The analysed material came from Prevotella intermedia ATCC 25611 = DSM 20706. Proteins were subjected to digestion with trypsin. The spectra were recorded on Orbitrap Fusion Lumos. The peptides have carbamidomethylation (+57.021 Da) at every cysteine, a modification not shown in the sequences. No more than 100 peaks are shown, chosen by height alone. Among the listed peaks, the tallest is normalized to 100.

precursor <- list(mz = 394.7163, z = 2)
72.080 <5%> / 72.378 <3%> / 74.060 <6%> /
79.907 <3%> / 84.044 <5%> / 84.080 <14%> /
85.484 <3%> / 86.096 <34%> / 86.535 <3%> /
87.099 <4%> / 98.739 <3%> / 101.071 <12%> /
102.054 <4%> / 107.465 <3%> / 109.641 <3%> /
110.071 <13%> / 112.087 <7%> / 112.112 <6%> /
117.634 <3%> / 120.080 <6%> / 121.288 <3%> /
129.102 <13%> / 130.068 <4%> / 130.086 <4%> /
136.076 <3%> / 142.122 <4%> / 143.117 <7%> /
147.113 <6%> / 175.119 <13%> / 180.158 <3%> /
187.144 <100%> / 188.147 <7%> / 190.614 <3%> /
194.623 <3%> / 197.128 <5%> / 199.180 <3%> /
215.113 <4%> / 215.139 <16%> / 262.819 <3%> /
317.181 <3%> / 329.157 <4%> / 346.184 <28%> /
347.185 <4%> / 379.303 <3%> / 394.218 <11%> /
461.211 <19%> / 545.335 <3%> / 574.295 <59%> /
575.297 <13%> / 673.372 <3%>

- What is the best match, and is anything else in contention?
  TLLDNGR [98%]

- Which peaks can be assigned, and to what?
  y1 = 175.119, y3 = 346.184, y4 = 461.211, y5 = 574.295, b2 = 215.139, y2-NH3 = 215.113, y3-NH3 = 329.157, b2-H2O = 197.128, a1 = 74.060, a2 = 187.144, imm L/I = 86.096, imm R-NH3 = 112.087, imm L/I isotope = 87.099, a2 isotope = 188.147, y3 isotope = 347.185, y5 isotope = 575.297

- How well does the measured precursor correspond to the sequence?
  The mass error is -1.0 ppm, as the calculated m/z is 394.7167.